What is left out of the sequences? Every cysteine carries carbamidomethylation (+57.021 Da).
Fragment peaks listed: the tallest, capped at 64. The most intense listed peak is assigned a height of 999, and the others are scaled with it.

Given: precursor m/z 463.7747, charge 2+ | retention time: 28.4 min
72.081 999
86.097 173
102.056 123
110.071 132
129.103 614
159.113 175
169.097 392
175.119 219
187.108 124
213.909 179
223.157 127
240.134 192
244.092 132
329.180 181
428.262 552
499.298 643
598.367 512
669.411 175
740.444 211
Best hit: VSAAVAPGVR
Assignment confidence: 99%
Elemental formula: C40H71N13O12
Calculated monoisotopic mass: 925.5345 Da
Cleavages seen: 6 of 9
Precursor neutral mass: 925.535 Da
Order not shown by the fragments: V1-S2, P7-V9
Peak identities:
y1+: 175.12
y4+: 428.26
y5+: 499.30
y6+: 598.37
y7+: 669.41
y8+: 740.44
b2+: 187.11
b4+: 329.18
b2-H2O+: 169.10
b3-H2O+: 240.13
a2+: 159.11
imm. V: 72.08

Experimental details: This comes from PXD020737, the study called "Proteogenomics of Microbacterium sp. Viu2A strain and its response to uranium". The specimen is from Microbacterium sp. Sample details: strain: Viu2A. The protein sample was treated with trypsin for digestion. Instrument used: Q Exactive HF.